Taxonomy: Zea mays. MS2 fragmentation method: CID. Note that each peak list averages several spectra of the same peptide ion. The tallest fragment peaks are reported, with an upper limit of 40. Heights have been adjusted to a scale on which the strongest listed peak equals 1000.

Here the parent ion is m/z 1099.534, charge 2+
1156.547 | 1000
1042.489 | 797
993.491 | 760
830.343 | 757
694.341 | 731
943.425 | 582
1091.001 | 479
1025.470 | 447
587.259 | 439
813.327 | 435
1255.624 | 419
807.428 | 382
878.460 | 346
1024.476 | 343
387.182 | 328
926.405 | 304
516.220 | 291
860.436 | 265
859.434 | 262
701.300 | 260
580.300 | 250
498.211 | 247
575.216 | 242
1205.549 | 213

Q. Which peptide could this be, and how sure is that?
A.
- ASIDEANELVYDAINNGVYK (prob. 99%)

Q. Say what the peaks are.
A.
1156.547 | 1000 y10
1042.489 | 797 b10
993.491 | 760 y9
830.343 | 757 b8
694.341 | 731 y6
943.425 | 582 b9
1091.001 | 479 p-17^2
1025.470 | 447 b10-17
587.259 | 439 b6
813.327 | 435 n/a
1255.624 | 419 y11
807.428 | 382 y7
878.460 | 346 y8
1024.476 | 343 b10-18
387.182 | 328 b4
926.405 | 304 b9-17
516.220 | 291 b5
860.436 | 265 n/a
859.434 | 262 n/a
701.300 | 260 b7
580.300 | 250 y5
498.211 | 247 b5-18
575.216 | 242 n/a
1205.549 | 213 b11

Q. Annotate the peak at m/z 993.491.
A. The ion observed at m/z 993.491 is y9. It represents the last 9 residues (DAINNGVYK), charge 1+.